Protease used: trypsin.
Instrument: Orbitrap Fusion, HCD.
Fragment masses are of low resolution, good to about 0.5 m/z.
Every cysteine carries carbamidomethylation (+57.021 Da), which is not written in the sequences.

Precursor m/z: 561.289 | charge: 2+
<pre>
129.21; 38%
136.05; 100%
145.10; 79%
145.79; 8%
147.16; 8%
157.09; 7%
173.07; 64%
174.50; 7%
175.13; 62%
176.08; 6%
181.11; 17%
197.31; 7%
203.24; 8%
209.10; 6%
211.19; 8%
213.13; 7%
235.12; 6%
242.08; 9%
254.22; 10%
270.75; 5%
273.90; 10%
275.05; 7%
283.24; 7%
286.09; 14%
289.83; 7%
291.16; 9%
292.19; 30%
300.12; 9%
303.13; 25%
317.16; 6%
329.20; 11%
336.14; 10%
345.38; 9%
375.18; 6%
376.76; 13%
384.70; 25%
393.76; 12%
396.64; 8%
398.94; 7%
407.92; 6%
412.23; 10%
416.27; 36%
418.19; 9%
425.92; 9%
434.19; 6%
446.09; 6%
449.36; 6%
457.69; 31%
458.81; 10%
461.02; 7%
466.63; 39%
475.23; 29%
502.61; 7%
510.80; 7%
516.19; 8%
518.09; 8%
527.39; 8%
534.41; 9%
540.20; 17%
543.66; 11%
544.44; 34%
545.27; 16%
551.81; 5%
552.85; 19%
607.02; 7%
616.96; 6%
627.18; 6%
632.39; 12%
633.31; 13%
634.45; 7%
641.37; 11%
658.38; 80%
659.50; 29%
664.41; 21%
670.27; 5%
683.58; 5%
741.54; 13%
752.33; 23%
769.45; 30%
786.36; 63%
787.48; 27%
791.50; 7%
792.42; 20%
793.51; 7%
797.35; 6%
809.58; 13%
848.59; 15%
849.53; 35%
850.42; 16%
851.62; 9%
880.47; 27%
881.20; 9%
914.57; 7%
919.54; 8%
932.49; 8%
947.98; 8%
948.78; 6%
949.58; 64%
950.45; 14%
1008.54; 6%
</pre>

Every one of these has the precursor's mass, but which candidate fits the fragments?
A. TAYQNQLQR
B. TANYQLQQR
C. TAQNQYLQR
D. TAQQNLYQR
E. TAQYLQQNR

Best fit: A
The counts of b and y ions that match are 13 for A, 8 for B, 9 for C, 9 for D and 8 for E.

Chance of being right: 0.99
What each peak is:
y1: 175.13
y2: 303.13
y3: 416.27
y4: 544.44
y5: 658.38
y6: 786.36
y6^2: 393.76
y7: 949.58
y7^2: 475.23
y8^2: 510.80
b2: 173.07
b3: 336.14
y1-H2O: 157.09
y5-NH3: 641.37
y7-NH3: 932.49
a2: 145.10
immonium Y: 136.05
y4 iso1: 545.27
y5 iso1: 659.50
y6 iso1: 787.48
y7 iso1: 950.45